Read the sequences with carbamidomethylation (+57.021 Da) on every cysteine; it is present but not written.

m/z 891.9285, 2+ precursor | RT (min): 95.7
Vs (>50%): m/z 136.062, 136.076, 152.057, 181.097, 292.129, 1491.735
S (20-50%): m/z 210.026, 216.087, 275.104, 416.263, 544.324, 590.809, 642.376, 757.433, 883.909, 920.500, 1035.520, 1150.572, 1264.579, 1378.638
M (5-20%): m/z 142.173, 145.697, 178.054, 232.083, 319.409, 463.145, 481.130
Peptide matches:
- YQLNNDDYNVQQLR: 0.99
Theoretical neutral mass: 1781.8333 Da | Explained intensity: 50% | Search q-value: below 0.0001 | Source protein: Uncharacterized lipoprotein SAV2485 (SAV2485, Q99RE8) | Protein positions: 189-202 | Precursor neutral mass: 1781.842 Da | Order taken from the database: Y1-Q2, N5-D6, N9-V10, Q12-R14
Ions assigned:
136.076 → immonium Y
275.104 → b2-17
292.129 → b2
416.263 → y3
544.324 → y4
757.433 → y6
920.500 → y7
1035.520 → y8
1264.579 → y10
1378.638 → y11
1491.735 → y12

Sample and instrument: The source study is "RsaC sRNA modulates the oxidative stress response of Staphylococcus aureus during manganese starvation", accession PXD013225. The sample derives from Staphylococcus aureus. Sample details: material: cytoplasmic proteins; method: label-free nanoLC-MS/MS. Proteins were subjected to digestion with trypsin.